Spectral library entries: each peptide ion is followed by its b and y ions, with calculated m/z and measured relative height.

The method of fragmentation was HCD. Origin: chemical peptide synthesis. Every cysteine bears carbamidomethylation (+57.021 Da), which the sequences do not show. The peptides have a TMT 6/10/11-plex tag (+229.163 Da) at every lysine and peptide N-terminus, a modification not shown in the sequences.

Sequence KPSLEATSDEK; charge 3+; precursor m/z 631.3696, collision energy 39
BEGIN PEAKS
#1 294.218/270 = b1++
#2 376.276/500 = y1
#3 386.260/240 = b3++
#4 442.802/230 = b4++
#5 505.318/599 = y2
#6 507.323/999 = b5++
#7 542.842/430 = b6++
#8 587.428/420 = b1
#9 593.366/250 = b7++
#10 620.345/270 = y3
#11 636.882/30 = b8++
#12 694.395/340 = b9++
#13 707.377/350 = y4
#14 758.917/60 = b10++
#15 771.513/30 = b3
#16 808.425/280 = y5
#17 879.462/250 = y6
#18 1008.505/110 = y7
#19 1013.640/80 = b5
#20 1084.677/30 = b6
#21 1121.589/30 = y8
#22 1305.674/170 = y10
#23 1387.783/30 = b9
END PEAKS

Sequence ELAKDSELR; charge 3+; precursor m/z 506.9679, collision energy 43
BEGIN PEAKS
#1 175.119/789 = y1
#2 288.203/999 = y2
#3 359.213/320 = b1
#4 417.246/20 = y3
#5 450.800/130 = b4++
#6 472.297/180 = b2
#7 488.785/20 = y6++
#8 504.278/509 = y4
#9 508.313/609 = b5++
#10 524.303/70 = y7++
#11 543.334/150 = b3
#12 551.829/220 = b6++
#13 580.845/130 = y8++
#14 616.350/370 = b7++
#15 619.305/70 = y5
#16 672.892/90 = b8++
END PEAKS

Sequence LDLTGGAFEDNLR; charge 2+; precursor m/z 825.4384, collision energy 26
BEGIN PEAKS
#1 175.119/260 = y1
#2 288.203/70 = y2
#3 343.254/380 = b1
#4 402.246/959 = y3
#5 458.281/999 = b2
#6 517.273/270 = y4
#7 571.365/340 = b3
#8 646.315/40 = y5
#9 672.413/280 = b4
#10 729.434/120 = b5
#11 786.456/100 = b6
#12 857.493/260 = b7
#13 864.421/30 = y7
#14 921.442/90 = y8
#15 978.464/290 = y9
#16 1004.561/140 = b8
#17 1079.512/350 = y10
#18 1133.604/250 = b9
#19 1192.596/769 = y11
#20 1248.631/719 = b10
#21 1307.623/380 = y12
#22 1362.674/110 = b11
#23 1475.758/130 = b12
END PEAKS

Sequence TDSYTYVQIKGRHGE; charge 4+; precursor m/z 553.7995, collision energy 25
BEGIN PEAKS
#1 148.060/111 = y1
#2 385.226/55 = y8+++
#3 418.249/222 = y9+++
#4 446.245/55 = b2
#5 456.764/166 = y6++
#6 472.603/222 = y10+++
#7 506.286/333 = y11+++
#8 513.306/277 = y7++
#9 533.277/277 = b3
#10 577.336/999 = y8++
#11 626.870/666 = y9++
#12 696.340/333 = b4
#13 708.401/610 = y10++
#14 758.925/277 = y11++
#15 797.388/333 = b5
#16 960.451/166 = b6
END PEAKS

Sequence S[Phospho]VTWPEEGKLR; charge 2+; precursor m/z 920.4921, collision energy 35
BEGIN PEAKS
#1 175.119/310 = y1
#2 288.203/40 = y2
#3 397.169/220 = b1
#4 416.266/160 = y5++
#5 529.314/190 = y7++
#6 622.353/100 = y8++
#7 645.461/30 = y3
#8 672.877/100 = y9++
#9 702.482/519 = y4
#10 831.525/280 = y5
#11 960.568/70 = y6
#12 1057.620/999 = y7
#13 1243.700/320 = y8
#14 1344.747/270 = y9
#15 1443.816/130 = y10
END PEAKS

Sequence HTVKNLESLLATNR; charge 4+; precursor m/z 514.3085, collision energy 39
BEGIN PEAKS
#1 175.119/200 = y1
#2 184.118/30 = b1++
#3 234.642/90 = b2++
#4 284.176/50 = b3++
#5 287.669/10 = y5++
#6 289.162/70 = y2
#7 308.873/160 = b4+++
#8 346.887/649 = b5+++
#9 367.229/200 = b1
#10 384.582/320 = b6+++
#11 390.210/330 = y3
#12 427.596/120 = b7+++
#13 456.606/100 = b8+++
#14 461.247/999 = y4
#15 462.805/330 = b4++
#16 468.277/170 = b2
#17 494.301/10 = b9+++
#18 519.827/799 = b5++
#19 567.345/50 = b3
#20 574.331/789 = y5
#21 576.369/260 = b6++
#22 640.890/430 = b7++
#23 684.406/519 = b8++
#24 687.415/120 = y6
#25 740.948/100 = b9++
#26 744.441/30 = y11++
#27 774.447/310 = y7
#28 903.489/50 = y8
END PEAKS

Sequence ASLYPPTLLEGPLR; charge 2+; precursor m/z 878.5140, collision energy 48
BEGIN PEAKS
#1 175.119/280 = y1
#2 288.203/10 = y2
#3 301.207/490 = b1
#4 385.256/60 = y3
#5 388.239/999 = b2
#6 442.277/410 = y4
#7 501.323/420 = b3
#8 571.320/30 = y5
#9 664.387/250 = b4
#10 684.404/30 = y6
#11 797.488/30 = y7
#12 898.536/10 = y8
#13 995.588/30 = y9
#14 1092.641/60 = y10
END PEAKS

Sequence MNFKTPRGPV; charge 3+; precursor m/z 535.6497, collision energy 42
BEGIN PEAKS
#1 118.086/32 = y1
#2 215.139/893 = y2
#3 272.160/319 = y3
#4 361.211/489 = b1
#5 428.262/53 = y4
#6 475.254/553 = b2
#7 490.294/924 = b4++
#8 492.314/64 = y7++
#9 525.314/542 = y5
#10 540.817/999 = b5++
#11 565.848/128 = y8++
#12 589.344/202 = b6++
#13 622.322/202 = b3
#14 622.869/340 = y9++
#15 626.362/223 = y6
#16 983.620/42 = y7
END PEAKS

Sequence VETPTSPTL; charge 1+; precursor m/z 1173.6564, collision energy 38
BEGIN PEAKS
#1 233.150/80 = y2
#2 329.239/430 = b1
#3 330.202/220 = y3
#4 417.234/60 = y4
#5 458.281/999 = b2
#6 559.329/609 = b3
#7 615.335/70 = y6
#8 656.382/30 = b4
#9 716.383/20 = y7
#10 757.429/180 = b5
#11 844.461/140 = b6
#12 1042.562/20 = b8
END PEAKS